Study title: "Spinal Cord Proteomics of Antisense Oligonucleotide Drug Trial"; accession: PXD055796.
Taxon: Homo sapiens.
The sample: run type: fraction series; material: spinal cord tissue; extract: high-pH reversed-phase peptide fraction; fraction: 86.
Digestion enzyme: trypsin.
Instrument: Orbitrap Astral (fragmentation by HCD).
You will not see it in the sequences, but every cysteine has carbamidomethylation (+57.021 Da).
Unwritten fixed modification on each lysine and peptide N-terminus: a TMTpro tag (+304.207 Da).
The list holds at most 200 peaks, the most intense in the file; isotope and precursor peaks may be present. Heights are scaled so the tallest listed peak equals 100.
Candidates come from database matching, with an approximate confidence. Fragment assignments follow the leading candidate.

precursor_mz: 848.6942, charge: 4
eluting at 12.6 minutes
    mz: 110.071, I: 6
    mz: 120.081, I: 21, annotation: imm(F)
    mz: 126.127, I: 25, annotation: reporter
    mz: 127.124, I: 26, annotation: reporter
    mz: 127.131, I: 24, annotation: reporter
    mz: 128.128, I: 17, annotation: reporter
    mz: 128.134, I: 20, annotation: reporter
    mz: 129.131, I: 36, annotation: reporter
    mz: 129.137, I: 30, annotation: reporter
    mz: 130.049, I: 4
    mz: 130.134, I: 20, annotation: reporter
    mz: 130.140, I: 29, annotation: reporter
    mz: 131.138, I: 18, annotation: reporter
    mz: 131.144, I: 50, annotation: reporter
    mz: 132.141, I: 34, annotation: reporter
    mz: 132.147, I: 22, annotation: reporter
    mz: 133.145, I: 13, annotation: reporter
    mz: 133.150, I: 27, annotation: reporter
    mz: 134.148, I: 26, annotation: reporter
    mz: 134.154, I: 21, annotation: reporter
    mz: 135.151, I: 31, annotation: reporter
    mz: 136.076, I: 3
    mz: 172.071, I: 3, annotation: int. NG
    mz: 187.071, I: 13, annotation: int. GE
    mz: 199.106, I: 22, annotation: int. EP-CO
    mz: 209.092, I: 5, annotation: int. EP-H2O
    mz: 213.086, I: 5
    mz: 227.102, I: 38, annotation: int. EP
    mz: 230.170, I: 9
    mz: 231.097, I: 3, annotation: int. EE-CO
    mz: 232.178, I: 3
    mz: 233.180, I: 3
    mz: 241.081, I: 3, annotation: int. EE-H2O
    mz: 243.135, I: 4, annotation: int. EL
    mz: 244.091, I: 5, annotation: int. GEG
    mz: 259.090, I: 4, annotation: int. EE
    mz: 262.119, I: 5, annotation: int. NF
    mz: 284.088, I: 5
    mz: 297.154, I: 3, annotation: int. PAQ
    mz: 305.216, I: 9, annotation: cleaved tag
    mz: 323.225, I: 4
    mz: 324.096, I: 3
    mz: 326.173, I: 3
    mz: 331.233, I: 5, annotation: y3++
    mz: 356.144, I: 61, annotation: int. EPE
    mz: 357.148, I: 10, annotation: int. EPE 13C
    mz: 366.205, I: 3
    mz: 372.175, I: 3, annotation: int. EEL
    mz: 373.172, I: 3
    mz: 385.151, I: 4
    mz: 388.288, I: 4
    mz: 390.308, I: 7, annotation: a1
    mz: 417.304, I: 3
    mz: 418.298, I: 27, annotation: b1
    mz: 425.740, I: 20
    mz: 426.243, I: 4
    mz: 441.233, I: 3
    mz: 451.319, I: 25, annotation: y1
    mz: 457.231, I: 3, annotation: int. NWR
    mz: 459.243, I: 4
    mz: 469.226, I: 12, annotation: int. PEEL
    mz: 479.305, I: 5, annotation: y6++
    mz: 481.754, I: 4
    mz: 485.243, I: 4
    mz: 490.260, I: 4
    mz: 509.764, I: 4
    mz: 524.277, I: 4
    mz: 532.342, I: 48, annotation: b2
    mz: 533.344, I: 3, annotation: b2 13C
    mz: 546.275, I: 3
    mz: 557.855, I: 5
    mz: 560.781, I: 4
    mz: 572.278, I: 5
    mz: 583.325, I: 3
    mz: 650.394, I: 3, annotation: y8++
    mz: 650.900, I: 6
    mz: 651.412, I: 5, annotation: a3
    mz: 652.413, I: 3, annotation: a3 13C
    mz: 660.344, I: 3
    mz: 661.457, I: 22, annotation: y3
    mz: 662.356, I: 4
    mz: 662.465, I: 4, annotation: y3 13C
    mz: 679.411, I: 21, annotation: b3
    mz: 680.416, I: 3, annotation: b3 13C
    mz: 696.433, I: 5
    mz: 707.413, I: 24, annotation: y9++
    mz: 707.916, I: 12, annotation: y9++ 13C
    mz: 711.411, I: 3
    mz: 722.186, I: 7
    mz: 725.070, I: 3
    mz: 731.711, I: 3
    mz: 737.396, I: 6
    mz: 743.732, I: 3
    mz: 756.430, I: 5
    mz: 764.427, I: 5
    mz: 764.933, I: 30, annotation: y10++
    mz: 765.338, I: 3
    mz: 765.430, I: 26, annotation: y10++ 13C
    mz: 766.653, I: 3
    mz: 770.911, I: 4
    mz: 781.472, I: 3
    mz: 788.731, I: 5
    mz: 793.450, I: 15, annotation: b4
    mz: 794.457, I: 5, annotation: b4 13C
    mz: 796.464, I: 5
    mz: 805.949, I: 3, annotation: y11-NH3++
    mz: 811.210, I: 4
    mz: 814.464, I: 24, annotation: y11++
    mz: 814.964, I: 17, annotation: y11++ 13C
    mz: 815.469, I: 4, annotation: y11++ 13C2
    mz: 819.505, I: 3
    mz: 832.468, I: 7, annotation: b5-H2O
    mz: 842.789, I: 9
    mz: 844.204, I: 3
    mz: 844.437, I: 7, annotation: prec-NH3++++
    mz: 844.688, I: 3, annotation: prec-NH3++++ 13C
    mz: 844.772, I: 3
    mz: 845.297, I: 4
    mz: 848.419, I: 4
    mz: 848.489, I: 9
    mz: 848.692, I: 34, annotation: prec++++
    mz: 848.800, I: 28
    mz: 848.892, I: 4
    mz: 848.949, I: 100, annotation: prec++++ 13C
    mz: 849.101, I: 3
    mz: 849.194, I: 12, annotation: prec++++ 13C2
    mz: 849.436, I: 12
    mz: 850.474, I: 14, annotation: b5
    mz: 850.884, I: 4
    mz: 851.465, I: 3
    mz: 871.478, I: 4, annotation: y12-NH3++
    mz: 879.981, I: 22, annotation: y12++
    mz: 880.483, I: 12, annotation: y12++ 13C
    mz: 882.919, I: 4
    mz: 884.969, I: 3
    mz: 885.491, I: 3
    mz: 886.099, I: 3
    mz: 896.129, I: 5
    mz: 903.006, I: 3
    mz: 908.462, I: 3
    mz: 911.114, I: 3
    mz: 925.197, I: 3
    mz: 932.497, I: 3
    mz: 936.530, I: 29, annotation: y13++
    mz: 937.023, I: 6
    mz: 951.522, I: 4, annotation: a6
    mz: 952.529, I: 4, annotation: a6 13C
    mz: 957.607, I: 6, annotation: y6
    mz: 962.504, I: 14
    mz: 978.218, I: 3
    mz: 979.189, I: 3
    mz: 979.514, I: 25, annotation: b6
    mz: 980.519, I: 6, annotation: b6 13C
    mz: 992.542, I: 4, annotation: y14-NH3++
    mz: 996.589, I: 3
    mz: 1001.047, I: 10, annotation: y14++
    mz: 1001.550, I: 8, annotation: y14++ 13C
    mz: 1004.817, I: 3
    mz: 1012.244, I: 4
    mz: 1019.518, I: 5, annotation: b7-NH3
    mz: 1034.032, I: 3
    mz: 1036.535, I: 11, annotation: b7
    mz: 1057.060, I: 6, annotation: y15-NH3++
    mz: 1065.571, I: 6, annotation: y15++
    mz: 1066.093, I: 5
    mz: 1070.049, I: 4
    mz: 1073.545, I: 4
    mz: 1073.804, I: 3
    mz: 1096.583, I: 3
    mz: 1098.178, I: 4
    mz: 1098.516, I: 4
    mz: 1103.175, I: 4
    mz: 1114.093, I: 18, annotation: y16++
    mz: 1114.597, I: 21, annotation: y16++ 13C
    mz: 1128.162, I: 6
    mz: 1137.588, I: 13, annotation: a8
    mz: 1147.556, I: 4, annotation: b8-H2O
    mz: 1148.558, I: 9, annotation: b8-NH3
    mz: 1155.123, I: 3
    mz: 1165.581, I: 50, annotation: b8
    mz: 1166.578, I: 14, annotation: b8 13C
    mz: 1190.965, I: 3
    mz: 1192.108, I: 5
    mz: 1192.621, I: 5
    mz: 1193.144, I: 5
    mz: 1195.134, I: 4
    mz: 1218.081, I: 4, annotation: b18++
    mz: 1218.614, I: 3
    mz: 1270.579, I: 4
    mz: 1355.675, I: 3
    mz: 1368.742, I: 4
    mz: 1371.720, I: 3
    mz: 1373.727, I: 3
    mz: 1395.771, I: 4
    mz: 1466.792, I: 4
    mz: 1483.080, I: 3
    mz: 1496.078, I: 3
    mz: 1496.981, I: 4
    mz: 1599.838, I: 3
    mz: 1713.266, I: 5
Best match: LNFNGEGEPEELMVDNWRPAQPLK (very high)
Error: -1.5 ppm
Protein: Carbonic anhydrase 2 (CA2, P00918)
Residues: 228-251
Species: Homo sapiens
Order not fixed by the main ion series: W17-R18, P19-Q21, P22-L23